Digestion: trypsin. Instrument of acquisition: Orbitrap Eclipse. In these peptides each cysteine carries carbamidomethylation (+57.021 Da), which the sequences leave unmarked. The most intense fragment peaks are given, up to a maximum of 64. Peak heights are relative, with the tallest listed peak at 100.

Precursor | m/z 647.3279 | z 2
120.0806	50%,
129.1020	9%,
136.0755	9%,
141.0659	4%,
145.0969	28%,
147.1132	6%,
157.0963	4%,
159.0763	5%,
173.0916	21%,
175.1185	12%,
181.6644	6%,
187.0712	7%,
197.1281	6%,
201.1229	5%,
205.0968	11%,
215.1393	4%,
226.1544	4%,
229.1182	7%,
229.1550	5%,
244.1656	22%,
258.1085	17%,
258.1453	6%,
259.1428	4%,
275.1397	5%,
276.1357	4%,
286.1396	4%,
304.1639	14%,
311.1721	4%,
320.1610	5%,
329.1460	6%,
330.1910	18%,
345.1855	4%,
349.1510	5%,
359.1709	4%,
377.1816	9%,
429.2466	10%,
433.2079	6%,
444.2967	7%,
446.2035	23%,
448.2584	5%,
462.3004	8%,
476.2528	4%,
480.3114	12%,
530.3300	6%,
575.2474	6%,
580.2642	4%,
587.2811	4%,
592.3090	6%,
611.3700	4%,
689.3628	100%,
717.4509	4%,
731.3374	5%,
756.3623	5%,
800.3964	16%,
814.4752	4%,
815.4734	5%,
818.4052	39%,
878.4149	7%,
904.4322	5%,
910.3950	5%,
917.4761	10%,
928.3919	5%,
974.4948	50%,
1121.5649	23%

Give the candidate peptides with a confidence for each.
  TAFGVEPYGQPK (confidence 0.99)

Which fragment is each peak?
F immonium 120.08; y1-18 129.10; Y immonium 136.08; a2 145.10; y1 147.11; int. GV 157.10; b2 173.09; int. VE-28 201.12; int. FG 205.10; y2-18 226.15; int. VE 229.12; y2 244.17; int. AFG 276.14; int. GVE 286.14; int. FGV 304.16; b3 320.16; y6^2 345.19; int. YGQ 349.15; b4-18 359.17; b4 377.18; y4 429.25; int. FGVE 433.21; int. PYGQ 446.20; a5 448.26; b5 476.25; b6-18 587.28; y5 592.31; y6 689.36; y7-18 800.40; y7 818.41; y8 917.48; y9 974.49; y10 1121.56

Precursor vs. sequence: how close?
A theoretical m/z of 647.3273 puts the error at +0.9 ppm.

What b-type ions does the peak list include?
b2, b3, b4 and b5.